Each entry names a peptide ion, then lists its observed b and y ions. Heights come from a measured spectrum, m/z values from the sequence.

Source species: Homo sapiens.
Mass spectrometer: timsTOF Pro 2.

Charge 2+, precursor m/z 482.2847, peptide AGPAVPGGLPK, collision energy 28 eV
226.119 30 b3
244.166 112 y2
297.156 140 b4
357.250 62 y3
396.224 73 b5
414.271 81 y4
471.293 60 y5
493.277 23 b6
550.298 59 b7
568.345 999 y6
667.414 193 y7
720.404 47 b9
738.451 233 y8
817.457 65 b10
835.504 50 y9
892.525 41 y10

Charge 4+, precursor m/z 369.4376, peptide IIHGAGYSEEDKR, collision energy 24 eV
209.624 692 y3(2+)
303.214 455 y2
364.234 534 b3
382.183 999 y6(2+)
418.241 603 y3
421.256 554 b4
547.283 603 y4
549.314 198 b6
556.254 583 y10(2+)
624.784 682 y11(2+)
676.326 554 y5
712.378 455 b7
763.358 514 y6
926.421 465 y7

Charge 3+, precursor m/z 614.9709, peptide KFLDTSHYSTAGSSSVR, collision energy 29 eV
496.745 999 b8(2+)
540.261 999 b9(2+)
576.276 524 y11(2+)
592.305 129 y6
619.792 761 y12(2+)
626.304 346 b11(2+)
670.315 752 y13(2+)
692.361 228 b6
727.829 445 y14(2+)
741.847 504 b14(2+)
764.390 574 y8
784.371 485 y15(2+)
785.363 475 b15(2+)
829.420 791 b7
851.422 465 y9
857.905 623 y16(2+)
1014.485 218 y10

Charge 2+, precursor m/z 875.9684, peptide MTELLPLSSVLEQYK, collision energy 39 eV
233.095 305 b2
310.176 363 y2
362.138 849 b3
438.235 256 y3
475.222 278 b4
567.277 192 y4
588.306 999 b5
680.361 475 y5
685.359 320 b6
779.430 160 y6
798.443 331 b7
866.462 310 y7
885.475 118 b8
953.494 417 y8
1066.578 134 y9
1163.631 572 y10
1276.715 155 y11
1389.799 118 y12
1518.841 214 y13

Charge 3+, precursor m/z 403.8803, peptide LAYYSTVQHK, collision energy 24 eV
284.172 711 y2
412.230 566 y3
431.725 793 y7(2+)
511.255 268 b4
511.299 598 y4
513.256 999 y8(2+)
548.775 773 y9(2+)
598.287 525 b5
612.346 618 y5
699.335 412 b6
699.378 844 y6
862.442 896 y7
1025.505 463 y8

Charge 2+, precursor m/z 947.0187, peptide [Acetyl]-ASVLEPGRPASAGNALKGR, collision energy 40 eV
360.235 880 y3
473.319 565 y4
786.458 723 y8
852.457 565 b8
873.490 815 y9
944.527 710 y10
949.510 999 b9
1020.547 631 b10
1107.579 171 b11
1420.718 131 b15